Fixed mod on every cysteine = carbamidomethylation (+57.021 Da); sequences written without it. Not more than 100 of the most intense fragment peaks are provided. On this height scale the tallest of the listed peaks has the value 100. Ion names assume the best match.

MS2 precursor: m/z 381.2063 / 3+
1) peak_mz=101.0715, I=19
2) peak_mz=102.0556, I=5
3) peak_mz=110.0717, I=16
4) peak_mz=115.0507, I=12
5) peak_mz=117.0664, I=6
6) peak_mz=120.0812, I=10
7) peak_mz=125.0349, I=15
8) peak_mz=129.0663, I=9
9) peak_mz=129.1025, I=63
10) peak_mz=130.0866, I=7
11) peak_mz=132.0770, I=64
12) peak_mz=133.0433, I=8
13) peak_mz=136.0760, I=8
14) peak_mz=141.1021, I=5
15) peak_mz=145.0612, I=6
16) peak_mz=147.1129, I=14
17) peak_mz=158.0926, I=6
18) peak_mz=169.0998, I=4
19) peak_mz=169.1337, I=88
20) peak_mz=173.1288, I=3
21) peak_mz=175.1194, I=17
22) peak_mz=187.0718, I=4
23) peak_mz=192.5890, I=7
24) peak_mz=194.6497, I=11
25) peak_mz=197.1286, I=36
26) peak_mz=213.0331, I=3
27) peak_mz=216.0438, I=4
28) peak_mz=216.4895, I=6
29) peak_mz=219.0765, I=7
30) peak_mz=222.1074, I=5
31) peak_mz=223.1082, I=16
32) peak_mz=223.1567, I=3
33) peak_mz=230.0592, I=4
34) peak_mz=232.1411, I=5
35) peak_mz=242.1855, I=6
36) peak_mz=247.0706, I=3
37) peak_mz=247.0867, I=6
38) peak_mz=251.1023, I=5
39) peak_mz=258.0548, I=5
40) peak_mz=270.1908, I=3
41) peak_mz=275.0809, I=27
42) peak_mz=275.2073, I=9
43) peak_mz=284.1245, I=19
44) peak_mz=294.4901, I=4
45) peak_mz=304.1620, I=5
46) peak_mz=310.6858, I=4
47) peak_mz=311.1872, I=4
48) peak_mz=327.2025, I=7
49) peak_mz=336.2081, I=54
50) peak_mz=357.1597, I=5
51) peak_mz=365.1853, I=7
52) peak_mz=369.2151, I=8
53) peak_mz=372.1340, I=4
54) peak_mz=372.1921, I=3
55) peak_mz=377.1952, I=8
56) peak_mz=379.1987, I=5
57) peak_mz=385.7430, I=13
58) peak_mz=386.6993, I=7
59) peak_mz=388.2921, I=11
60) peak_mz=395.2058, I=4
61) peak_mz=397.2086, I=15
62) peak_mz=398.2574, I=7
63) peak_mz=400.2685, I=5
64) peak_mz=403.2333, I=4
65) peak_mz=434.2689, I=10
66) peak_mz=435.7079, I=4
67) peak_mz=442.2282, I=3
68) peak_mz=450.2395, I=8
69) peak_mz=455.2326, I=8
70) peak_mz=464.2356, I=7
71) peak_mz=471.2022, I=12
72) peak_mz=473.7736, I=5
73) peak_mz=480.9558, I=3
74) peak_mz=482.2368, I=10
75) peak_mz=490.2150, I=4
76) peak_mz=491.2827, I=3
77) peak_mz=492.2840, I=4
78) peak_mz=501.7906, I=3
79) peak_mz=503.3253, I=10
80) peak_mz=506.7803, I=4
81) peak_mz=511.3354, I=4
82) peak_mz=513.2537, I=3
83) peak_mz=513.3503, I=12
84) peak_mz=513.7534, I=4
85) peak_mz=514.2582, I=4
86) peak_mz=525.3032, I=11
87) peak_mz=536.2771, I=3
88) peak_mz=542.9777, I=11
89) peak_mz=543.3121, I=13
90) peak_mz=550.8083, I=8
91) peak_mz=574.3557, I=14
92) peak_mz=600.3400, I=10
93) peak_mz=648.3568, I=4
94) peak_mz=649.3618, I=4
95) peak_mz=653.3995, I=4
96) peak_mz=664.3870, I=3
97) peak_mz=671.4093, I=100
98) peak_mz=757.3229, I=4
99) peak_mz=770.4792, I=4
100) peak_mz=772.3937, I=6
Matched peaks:
y1: 147.11
y2: 275.21
y3: 388.29
y3++: 194.65
y5: 574.36
y6: 671.41
y6++: 336.21
y7: 770.48
y7++: 385.74
y8++: 434.27
b2: 275.08
b3: 372.13
b4: 471.20
y1-H2O: 129.10
y1-NH3: 130.09
y6-H2O: 653.40
y6-H2O++: 327.20
b2-NH3: 258.05
a2: 247.09
internal PAD: 284.12
internal CPV: 357.16
internal PADL: 397.21
internal PADLK: 525.30
immonium C(cam): 133.04
Peptide: NCPVPADLKK
Conf.: confident, 99%
PTMs: only the fixed ones; Elemental formula: C49H84N14O15S; Calculated mass: 1140.5961 Da; Matched intensity: 40%; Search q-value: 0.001; Protein match: Syncollin (Sycn, Q8VCK7); Location: 22-31

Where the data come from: The sample under study is from Mus musculus. Protease used: trypsin. Recorded with HCD fragmentation (instrument: Q Exactive HF-X).